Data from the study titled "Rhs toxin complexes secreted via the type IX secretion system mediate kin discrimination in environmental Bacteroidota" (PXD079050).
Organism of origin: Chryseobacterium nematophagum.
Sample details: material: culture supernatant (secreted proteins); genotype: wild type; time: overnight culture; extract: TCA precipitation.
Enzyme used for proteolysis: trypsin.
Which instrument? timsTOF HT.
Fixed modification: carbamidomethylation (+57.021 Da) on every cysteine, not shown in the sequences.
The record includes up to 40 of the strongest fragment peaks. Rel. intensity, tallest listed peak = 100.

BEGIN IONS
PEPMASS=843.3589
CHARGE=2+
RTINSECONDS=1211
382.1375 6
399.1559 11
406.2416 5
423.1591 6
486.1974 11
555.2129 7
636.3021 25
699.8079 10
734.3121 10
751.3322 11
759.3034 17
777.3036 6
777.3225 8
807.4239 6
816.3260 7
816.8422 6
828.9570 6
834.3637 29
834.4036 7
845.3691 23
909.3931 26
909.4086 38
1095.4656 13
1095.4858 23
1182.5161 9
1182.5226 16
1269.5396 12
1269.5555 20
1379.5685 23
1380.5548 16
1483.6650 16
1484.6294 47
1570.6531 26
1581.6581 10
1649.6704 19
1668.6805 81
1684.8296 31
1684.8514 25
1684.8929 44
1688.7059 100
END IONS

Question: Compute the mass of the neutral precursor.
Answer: The neutral mass is 1684.703 Da, from (m/z − 1.00728) × 2.

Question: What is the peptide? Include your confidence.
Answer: NSSQSSWGTN(deam)DDMKK 99%

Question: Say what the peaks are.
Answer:
| m/z | ion |
|---|---|
| 406.24 | y3 |
| 636.30 | y5 |
| 751.33 | y6 |
| 909.39 | y8 |
| 1095.49 | y9 |
| 1182.52 | y10 |
| 1269.54 | y11 |
| 1484.63 | y13 |
| 777.32 | b7 |
| 734.31 | y6-NH3 |
| 1379.57 | y12-H2O |
| 1380.55 | y12-NH3 |
| 399.16 | b4-H2O |
| 486.20 | b5-H2O |
| 759.30 | b7-H2O |
| 816.33 | b8-H2O |
| 834.36 | parent-H2O++ |